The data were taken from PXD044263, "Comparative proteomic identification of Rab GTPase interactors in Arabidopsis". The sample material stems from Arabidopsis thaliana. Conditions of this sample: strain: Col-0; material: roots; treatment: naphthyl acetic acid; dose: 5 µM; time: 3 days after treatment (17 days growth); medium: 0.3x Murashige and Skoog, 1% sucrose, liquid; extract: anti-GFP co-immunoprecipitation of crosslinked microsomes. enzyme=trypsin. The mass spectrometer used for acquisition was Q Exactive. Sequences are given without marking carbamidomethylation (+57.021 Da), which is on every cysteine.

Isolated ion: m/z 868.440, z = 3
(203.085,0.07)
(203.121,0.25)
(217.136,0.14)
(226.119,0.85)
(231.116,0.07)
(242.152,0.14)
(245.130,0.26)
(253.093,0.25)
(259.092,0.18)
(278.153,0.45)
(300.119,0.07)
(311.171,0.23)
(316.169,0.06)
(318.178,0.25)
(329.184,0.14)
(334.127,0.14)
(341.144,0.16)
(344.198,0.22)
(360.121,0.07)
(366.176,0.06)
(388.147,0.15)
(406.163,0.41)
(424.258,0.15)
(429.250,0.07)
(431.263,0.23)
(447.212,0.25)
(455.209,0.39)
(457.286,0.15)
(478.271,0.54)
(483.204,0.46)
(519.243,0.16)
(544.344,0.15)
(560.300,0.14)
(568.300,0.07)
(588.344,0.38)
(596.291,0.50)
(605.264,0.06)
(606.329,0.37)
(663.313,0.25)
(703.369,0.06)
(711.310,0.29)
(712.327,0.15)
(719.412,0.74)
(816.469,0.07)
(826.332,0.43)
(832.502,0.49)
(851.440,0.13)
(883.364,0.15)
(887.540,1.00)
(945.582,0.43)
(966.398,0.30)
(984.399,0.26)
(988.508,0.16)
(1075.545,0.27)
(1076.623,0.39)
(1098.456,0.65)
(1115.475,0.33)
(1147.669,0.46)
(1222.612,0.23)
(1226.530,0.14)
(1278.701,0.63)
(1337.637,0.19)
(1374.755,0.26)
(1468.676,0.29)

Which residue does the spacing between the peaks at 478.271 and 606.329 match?
The match is glutamine (Q): gap 128.058, residue mass 128.059.

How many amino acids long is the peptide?
Number of residues: 23.

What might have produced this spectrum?
VMDHLDDGTNKVMAMLIIQSIMK
Posterior probability: 0.99

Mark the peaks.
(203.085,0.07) MA internal
(203.121,0.25) a2
(217.136,0.14) ML-CO internal
(226.119,0.85) ?
(231.116,0.07) b2
(242.152,0.14) IQ internal
(245.130,0.26) ML internal
(253.093,0.25) DH internal
(259.092,0.18) ?
(278.153,0.45) y2
(300.119,0.07) ?
(311.171,0.23) IQS-H2O internal
(316.169,0.06) AML internal
(318.178,0.25) ?
(329.184,0.14) IQS internal
(334.127,0.14) MAM internal
(341.144,0.16) ?
(344.198,0.22) ?
(360.121,0.07) ?
(366.176,0.06) DHL internal
(388.147,0.15) DGTN internal
(406.163,0.41) ?
(424.258,0.15) ?
(429.250,0.07) ?
(431.263,0.23) ?
(447.212,0.25) MAML internal
(455.209,0.39) a4
(457.286,0.15) ?
(478.271,0.54) y4
(483.204,0.46) b4
(519.243,0.16) ?
(544.344,0.15) ?
(560.300,0.14) ?
(568.300,0.07) ?
(588.344,0.38) ?
(596.291,0.50) b5
(605.264,0.06) b11-NH3++
(606.329,0.37) y5
(663.313,0.25) b12++
(703.369,0.06) ?
(711.310,0.29) b6
(712.327,0.15) ?
(719.412,0.74) y6
(816.469,0.07) ?
(826.332,0.43) ?
(832.502,0.49) y7
(851.440,0.13) ?
(883.364,0.15) b8
(887.540,1.00) ?
(945.582,0.43) y8
(966.398,0.30) b9-H2O
(984.399,0.26) ?
(988.508,0.16) ?
(1075.545,0.27) ?
(1076.623,0.39) y9
(1098.456,0.65) b10
(1115.475,0.33) ?
(1147.669,0.46) y10
(1222.612,0.23) ?
(1226.530,0.14) ?
(1278.701,0.63) y11
(1337.637,0.19) ?
(1374.755,0.26) ?
(1468.676,0.29) ?

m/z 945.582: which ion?
The m/z 945.582 peak is y8, meaning the last 8 residues (LIIQSIMK), charge 1+.

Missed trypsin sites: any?
1, on the C-terminal side of K11.